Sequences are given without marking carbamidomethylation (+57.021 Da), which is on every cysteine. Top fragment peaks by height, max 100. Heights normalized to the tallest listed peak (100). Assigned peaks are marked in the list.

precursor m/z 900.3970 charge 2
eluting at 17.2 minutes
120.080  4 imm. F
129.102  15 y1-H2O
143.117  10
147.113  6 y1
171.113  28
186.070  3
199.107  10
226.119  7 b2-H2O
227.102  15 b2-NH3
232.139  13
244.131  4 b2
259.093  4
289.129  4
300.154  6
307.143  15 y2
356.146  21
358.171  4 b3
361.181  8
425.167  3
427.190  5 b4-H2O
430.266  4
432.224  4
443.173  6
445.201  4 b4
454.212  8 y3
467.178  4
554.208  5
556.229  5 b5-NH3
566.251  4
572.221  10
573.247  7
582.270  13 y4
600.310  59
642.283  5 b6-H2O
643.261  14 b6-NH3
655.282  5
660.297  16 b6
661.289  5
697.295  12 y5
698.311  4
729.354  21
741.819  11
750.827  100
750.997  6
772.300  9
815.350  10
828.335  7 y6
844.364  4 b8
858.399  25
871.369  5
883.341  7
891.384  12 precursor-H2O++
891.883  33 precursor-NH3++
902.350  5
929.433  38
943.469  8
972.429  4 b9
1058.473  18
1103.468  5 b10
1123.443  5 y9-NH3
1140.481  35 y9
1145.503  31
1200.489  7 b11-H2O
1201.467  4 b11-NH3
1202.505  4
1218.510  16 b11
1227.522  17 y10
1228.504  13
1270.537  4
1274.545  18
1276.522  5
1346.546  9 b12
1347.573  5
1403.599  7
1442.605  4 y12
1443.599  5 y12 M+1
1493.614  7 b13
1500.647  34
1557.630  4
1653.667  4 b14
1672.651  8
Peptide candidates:
  KDNSQSPSQMDQFCK, 90%
PTMs: only the fixed ones; Monoisotopic mass: 1798.7614 Da; Precursor mass error: +10.0 ppm; Protein match: Ras-related protein Rab-32 (Rab32, Q9CZE3)
Likely co-fragmented peptide: VAEPEESEAEEPAAEGR [z=2] - b2 = 171.113, y2 = 232.139, b3 = 300.154, y3 = 361.181, y6 = 600.310, y7 = 729.354, y8 = 858.399, b8 = 871.369, y9 = 929.433, y10 = 1058.473, y11 = 1145.503, y12 = 1274.545, y13 = 1403.599, y14 = 1500.647

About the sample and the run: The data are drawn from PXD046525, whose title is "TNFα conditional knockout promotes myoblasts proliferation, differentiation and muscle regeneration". The material is from Mus musculus. Experimental condition: material: primary myoblasts; genotype: floxed control (Tnf flox); time: 2 days differentiation; extract: cytoplasmic protein fraction. Proteolysis: trypsin. The peptide ions were fragmented by HCD; the mass spectrometer was Orbitrap Exploris 480.